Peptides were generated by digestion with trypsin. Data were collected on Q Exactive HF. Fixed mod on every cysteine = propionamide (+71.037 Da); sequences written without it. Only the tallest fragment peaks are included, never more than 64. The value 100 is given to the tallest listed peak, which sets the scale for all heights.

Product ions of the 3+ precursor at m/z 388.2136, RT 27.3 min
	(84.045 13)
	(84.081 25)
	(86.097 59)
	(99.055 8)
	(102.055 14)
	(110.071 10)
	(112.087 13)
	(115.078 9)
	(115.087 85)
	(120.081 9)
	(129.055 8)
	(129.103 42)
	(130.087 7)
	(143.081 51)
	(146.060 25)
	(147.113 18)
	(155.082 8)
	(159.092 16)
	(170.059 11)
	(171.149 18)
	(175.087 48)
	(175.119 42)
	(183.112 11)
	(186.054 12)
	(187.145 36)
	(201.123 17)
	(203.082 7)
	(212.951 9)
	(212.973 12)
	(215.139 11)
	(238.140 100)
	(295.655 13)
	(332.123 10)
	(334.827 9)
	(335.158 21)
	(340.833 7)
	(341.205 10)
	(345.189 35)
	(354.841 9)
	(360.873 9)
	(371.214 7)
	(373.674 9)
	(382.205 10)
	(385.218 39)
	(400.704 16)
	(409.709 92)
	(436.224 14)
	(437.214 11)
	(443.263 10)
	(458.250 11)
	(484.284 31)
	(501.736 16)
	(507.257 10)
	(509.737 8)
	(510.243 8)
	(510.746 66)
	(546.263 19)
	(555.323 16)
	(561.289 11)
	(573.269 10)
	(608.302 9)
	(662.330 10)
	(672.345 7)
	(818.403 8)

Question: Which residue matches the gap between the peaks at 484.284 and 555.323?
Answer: The spacing of 71.039 matches alanine (A), whose residue mass is 71.037.

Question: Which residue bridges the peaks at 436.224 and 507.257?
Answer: Delta = 71.033; match: alanine (A) (residue mass 71.037).

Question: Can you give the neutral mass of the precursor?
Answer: Result 1161.619 Da; calc: (m/z − 1.00728) × 3.

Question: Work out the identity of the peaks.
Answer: 147.11 y1+ +K | 436.22 y4+ +AM[+15.9949]A | 507.26 y5+ +A | 608.30 y6+ +T | 385.22 b3+ +RLD | 484.28 b4+ +V | 555.32 b5+ +A | 129.10 y1-H2O+ | 130.09 y1-NH3+ | 201.12 y2-NH3+ | 443.26 y5-CH4SO+ | 295.66 y6-H2O++ | 662.33 y7-NH3+ | 382.21 precursor-H2O+++ | 84.08 immonium K-NH3 | 86.10 immonium L/I | 112.09 immonium R-NH3

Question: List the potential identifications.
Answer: RLDVATAAM[+15.9949]AK
Confidence: near certain

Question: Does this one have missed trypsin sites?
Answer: 1 left uncut: after R1.